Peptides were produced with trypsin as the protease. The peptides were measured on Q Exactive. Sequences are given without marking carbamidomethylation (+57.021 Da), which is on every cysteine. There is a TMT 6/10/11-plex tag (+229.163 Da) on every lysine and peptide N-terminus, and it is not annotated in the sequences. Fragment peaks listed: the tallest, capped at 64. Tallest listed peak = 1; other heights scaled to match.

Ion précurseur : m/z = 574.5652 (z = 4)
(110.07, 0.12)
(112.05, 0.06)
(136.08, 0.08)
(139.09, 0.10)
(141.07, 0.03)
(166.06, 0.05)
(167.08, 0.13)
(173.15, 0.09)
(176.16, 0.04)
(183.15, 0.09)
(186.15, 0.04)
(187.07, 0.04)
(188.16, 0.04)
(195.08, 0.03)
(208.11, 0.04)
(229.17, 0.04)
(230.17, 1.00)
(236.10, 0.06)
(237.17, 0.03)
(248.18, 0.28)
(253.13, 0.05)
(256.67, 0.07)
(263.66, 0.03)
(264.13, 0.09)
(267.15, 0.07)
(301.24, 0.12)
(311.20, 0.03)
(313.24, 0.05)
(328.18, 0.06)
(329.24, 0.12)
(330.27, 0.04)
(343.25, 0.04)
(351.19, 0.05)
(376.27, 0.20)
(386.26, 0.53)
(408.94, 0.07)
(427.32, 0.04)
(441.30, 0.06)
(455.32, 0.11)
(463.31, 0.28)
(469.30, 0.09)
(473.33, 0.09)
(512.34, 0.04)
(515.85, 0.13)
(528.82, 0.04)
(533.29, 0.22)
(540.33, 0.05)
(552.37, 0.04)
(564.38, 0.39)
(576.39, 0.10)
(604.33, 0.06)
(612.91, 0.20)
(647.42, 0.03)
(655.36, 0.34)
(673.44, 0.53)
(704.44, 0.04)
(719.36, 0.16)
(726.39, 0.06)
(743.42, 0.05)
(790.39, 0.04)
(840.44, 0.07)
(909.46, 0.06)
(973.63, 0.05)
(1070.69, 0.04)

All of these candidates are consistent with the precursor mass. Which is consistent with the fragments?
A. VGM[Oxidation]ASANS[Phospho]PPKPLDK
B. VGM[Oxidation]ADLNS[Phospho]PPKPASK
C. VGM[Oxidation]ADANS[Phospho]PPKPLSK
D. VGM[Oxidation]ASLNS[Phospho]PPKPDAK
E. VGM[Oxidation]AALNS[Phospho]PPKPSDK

Answer: C
Tally of matched b and y ions: 5 for A, 7 for B, 14 for C, 5 for D and 5 for E.

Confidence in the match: secure
Fragment matches:
m/z 187.07: internal AD
m/z 230.17: tag ion
m/z 301.24: a1
m/z 329.24: b1
m/z 376.27: y1
m/z 386.26: b2
m/z 408.94: y7 3+
m/z 427.32: internal PK-CO
m/z 455.32: internal PK
m/z 463.31: y2
m/z 469.30: b3-CH4SO
m/z 515.85: y5 2+
m/z 533.29: b3
m/z 540.33: b4-CH4SO
m/z 552.37: internal PPK
m/z 564.38: y6 2+
m/z 576.39: y3
m/z 604.33: b4
m/z 612.91: y7 2+
m/z 647.42: y8-H3PO4 2+
m/z 655.36: b5-CH4SO
m/z 673.44: y4
m/z 704.44: y9-H3PO4 2+
m/z 719.36: b5
m/z 726.39: b6-CH4SO
m/z 790.39: b6
m/z 840.44: b7-CH4SO